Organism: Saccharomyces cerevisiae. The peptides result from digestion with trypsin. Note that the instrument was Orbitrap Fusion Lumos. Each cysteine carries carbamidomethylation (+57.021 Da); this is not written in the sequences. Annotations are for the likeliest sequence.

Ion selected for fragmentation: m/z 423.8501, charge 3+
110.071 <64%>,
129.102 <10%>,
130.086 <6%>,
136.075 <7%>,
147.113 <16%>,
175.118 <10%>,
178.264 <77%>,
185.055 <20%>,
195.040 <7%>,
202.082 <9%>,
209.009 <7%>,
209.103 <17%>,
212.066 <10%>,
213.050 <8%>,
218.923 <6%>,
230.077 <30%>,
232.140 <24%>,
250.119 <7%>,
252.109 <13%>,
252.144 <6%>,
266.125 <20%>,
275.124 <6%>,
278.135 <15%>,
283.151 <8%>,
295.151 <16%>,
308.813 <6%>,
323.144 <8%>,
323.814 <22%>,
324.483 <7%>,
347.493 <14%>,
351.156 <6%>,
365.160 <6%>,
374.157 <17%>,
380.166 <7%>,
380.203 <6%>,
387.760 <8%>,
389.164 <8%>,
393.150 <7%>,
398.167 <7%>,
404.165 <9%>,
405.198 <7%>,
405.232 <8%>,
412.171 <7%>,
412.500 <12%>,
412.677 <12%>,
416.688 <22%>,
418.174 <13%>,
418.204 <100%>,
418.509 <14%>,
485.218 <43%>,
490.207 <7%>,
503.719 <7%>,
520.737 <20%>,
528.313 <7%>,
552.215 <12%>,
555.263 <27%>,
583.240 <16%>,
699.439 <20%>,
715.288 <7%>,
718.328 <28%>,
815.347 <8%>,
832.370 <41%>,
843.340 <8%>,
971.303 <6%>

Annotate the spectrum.
H immonium 110.071, Y immonium 136.075, y1 175.118, a2 202.082, internal AH 209.103, b2-H2O 212.066, b2-NH3 213.050, b2 230.077, y2 232.140, internal HN 252.109, y5++ 278.135, internal NAH 323.144, y8+++ 323.814, y9+++ 347.493, y6-NH3++ 351.156, y7++ 416.688, parent-NH3+++ 418.174, y4 418.204, parent-NH3+++ isotope 418.509, y8++ 485.218, y9++ 520.737, b5 552.215, y5 555.263, y6 718.328, y7-NH3 815.347, y7 832.370

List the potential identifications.
DNAHNYHGEGR, secure, 99%